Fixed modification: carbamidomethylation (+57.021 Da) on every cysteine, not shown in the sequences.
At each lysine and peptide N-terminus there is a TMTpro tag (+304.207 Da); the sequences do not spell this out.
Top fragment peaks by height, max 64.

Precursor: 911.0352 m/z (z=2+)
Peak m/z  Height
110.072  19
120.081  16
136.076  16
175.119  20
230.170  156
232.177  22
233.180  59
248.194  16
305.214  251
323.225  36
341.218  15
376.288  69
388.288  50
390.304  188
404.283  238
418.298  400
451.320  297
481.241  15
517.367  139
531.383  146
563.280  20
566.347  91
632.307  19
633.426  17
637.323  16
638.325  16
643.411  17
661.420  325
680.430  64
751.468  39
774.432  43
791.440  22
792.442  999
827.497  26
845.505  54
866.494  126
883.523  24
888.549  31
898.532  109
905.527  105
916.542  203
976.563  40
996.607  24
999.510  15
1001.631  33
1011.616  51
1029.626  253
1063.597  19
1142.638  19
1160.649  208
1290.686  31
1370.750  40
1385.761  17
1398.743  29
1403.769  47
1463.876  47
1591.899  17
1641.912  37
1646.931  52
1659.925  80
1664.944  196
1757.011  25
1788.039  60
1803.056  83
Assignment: unidentified

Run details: Biological source: Python bivittatus. The enzyme used for digestion was trypsin. MS instrument: Q Exactive HF-X. The software merged each recognised isotope cluster into one peak at charge 1.